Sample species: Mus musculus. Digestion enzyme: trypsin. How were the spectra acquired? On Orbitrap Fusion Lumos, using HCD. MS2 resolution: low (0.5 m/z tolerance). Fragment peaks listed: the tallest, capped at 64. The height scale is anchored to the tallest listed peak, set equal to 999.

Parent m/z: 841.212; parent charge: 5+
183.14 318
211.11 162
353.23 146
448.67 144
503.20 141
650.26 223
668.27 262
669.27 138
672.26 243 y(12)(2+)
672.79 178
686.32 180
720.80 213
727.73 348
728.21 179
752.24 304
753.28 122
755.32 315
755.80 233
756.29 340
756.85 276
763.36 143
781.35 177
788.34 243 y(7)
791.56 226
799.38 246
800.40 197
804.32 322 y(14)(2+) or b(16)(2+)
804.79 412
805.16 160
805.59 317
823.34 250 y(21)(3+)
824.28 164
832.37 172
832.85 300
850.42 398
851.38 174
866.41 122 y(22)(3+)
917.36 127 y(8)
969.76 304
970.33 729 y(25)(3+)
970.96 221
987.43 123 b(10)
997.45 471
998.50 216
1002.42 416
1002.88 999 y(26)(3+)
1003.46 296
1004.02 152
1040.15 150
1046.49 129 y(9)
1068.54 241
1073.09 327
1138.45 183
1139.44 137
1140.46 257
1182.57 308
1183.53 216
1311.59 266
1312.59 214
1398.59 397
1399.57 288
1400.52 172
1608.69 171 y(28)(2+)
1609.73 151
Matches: {"STPVFTPGSLPIPSQPEFSHDIFIPS(+79.97)PSLEEPSDDVKK": 0.75, "anything else": 0.25}
Neutral mass: 4201.024 Da